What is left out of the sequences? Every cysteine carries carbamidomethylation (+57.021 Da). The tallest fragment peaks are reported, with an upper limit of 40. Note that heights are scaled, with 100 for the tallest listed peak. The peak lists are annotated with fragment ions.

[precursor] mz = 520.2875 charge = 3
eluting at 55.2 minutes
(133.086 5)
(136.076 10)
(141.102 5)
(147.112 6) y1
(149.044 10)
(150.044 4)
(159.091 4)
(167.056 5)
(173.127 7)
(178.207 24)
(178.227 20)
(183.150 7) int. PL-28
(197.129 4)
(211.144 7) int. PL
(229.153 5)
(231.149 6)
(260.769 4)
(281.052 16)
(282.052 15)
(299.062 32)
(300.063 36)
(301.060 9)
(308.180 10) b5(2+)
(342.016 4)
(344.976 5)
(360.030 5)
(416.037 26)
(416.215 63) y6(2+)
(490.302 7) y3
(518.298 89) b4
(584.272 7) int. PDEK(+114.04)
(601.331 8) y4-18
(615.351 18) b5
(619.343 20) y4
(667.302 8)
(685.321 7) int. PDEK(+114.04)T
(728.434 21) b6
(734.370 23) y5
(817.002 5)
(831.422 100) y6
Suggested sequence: KIEFPLPDEK(+114.04)TK - favoured, 65% / KIEFPLPDEKTK(+114.04) - outside chance, 35%
Protein match: 26S proteasome regulatory subunit 4 (PSMC1, P62191)
Residues: 350-361
Taxon: Homo sapiens
Precursor neutral mass: 1557.841 Da

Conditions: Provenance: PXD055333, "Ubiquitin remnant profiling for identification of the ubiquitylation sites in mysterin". The sample was prepared from Homo sapiens. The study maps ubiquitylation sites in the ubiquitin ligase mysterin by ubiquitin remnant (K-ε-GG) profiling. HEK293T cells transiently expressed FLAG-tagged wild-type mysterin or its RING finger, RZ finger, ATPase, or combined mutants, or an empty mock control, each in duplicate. Conditions of this sample: strain: HEK293T; material: cells; genotype: mysterin RING finger mutant (H4014N) overexpression; extract: K-ε-GG ubiquitin remnant peptide enrichment. enzyme=trypsin. MS2 spectra: HCD, acquired on Orbitrap Fusion Lumos.